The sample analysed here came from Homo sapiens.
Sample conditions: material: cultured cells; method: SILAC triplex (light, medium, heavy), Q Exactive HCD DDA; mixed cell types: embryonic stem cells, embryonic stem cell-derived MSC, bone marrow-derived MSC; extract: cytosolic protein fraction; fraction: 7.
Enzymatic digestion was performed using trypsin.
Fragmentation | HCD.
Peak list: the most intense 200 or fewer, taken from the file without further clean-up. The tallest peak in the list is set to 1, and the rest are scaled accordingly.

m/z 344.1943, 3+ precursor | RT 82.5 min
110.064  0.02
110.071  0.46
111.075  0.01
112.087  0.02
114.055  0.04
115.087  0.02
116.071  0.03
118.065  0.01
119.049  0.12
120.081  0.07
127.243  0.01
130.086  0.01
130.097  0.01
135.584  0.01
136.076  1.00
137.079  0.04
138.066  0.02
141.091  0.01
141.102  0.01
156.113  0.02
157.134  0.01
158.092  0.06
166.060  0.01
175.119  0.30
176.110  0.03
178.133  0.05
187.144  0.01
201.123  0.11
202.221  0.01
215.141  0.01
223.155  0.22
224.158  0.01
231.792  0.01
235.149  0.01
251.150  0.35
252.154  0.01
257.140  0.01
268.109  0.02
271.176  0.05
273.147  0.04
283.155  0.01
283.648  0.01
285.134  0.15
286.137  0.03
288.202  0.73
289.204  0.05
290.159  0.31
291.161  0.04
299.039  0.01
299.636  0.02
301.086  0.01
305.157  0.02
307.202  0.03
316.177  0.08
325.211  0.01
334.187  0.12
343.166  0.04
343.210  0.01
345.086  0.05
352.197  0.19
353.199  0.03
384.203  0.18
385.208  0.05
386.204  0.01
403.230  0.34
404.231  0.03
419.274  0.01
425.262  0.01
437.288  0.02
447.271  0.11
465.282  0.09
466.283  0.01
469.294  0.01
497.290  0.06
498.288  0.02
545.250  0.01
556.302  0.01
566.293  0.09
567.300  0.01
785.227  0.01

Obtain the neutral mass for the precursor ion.
The calculation (m/z − 1.00728) × 3 returns 1029.561 Da.

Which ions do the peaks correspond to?
  136.076 Y immonium
  288.202 y2
  110.071 H immonium
  251.150 b2
  403.230 y3
  175.119 y1
  223.155 a2
  352.197 b3
  334.187 b3-H2O
  447.271 b4-H2O
  465.282 b4
  566.293 y4
  158.092 y1-NH3
  271.176 y2-NH3
  289.204 y2 M+1
  137.079 Y immonium M+1
  404.231 y3 M+1
  353.199 b3 M+1
  112.087 R-NH3 immonium
  437.288 a4
  252.154 b2 M+1
  466.283 b4 M+1
  386.204 y3-NH3
  111.075 H immonium M+1
  283.648 y4++
  224.158 a2 M+1
  567.300 y4 M+1
  215.141 internal IT
  187.144 internal IT-CO

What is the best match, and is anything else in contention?
HITLYDIR [99%]

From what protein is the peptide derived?
Transcription elongation factor SPT6 (SUPT6H, Q7KZ85), residues 1120 to 1127.

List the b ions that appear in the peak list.
b2, b3 and b4.

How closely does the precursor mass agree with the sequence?
With a calculated m/z of 344.1942, the error comes to +0.3 ppm.